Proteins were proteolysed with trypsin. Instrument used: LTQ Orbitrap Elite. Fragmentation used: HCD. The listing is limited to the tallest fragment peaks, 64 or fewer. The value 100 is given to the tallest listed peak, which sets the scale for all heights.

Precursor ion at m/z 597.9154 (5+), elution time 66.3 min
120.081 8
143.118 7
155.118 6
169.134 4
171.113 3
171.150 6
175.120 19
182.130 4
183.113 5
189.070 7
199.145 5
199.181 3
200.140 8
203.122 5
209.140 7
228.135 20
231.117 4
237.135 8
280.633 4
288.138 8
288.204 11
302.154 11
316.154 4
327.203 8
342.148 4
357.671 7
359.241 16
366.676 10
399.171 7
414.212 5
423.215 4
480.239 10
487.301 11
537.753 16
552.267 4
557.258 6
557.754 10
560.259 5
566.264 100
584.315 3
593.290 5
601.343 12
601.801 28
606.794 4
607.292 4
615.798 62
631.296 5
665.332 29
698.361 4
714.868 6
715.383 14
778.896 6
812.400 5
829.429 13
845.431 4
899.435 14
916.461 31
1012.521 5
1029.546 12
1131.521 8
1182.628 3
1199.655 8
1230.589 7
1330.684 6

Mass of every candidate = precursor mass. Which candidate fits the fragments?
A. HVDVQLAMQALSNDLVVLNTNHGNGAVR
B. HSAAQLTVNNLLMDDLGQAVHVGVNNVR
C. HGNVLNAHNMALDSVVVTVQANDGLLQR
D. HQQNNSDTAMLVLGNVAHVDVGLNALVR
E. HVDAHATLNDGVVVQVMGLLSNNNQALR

Option E, HVDAHATLNDGVVVQVMGLLSNNNQALR.

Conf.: very strong
Labelled peaks:
ion	m/z
b11^2	566.264
b12^2	615.798
y8	916.461
b13^2	665.332
int(LN)	228.135
y1	175.120
y3	359.241
b10^2	537.753
y8-17	899.435
y6	715.383
y7	829.429
y9	1029.546
y5	601.343
y4	487.301
int(MGL)	302.154
y2	288.204
b11-17^2	557.754
b7^2	366.676
b9^2	480.239
int(LN-28)	200.140
b2	237.135
y11	1199.655
int(VMG)	288.138
int(VVQ)	327.203
b11	1131.521
b7-18^2	357.671
a2	209.140
int(MG)	189.070
b12	1230.589
int(GL-28)	143.118
b14^2	714.868
int(VV-28)	171.150
b15^2	778.896
y12	1330.684
b11-18^2	557.258
int(VV)	199.145
y9-17	1012.521
b6	631.296
b5	560.259
y7-17	812.400
b8-18^2	414.212
int(VM-28)	203.122
b8^2	423.215
b12-18^2 M+1	607.292
b12-18^2	606.794
y6-17	698.361
int(VM)	231.117
b5^2	280.633
b6^2	316.154
b8	845.431
y11-17	1182.628
y5-17	584.315
int(GL)	171.113